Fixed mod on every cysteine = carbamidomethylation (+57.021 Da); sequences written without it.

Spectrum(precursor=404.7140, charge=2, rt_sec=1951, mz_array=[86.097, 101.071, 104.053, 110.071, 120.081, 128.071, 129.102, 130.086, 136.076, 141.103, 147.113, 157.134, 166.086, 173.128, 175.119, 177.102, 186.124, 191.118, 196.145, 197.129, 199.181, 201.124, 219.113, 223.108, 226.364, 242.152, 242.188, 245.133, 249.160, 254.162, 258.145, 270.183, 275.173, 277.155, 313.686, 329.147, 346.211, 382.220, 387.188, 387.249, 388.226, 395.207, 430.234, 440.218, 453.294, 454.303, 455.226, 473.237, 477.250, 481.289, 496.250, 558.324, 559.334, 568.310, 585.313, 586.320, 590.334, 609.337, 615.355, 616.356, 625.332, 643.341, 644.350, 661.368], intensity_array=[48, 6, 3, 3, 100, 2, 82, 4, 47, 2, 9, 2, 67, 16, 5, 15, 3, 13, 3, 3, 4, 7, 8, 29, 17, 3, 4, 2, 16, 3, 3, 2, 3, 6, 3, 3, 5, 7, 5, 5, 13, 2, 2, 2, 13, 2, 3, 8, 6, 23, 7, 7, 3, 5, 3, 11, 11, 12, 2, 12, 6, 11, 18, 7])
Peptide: KGTEGLGF
Estimated confidence: 90%
Competing matches: nothing close
Mods: none; Molecular formula: C36H57N9O12; Calculated mass: 807.4127 Da; Error: +1.0 ppm; Intensity explained: 39%; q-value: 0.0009; Organism: Homo sapiens; Measured neutral mass: 807.413 Da; Peptide ends: one end was not made by the enzyme; Order not shown by the fragments: K1-G2, T3-G5
Fragment matches: 120.081 (imm(F)); 166.086 (y1); 86.097 (imm(L/I)); 223.108 (y2); 643.341 (b7); 586.320 (b6); 473.237 (b5); 558.324 (a6); 625.332 (b7-H2O); 568.310 (b6-H2O); 455.226 (b5-H2O); 186.124 (b2)

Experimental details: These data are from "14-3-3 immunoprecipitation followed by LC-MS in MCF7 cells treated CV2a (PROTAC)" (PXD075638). The sample comes from Homo sapiens. Sample details: strain: MCF7; material: cells; extract: pan-14-3-3 immunoprecipitation. Peptides were generated by digestion with trypsin. Measured on Orbitrap Exploris 480 (HCD).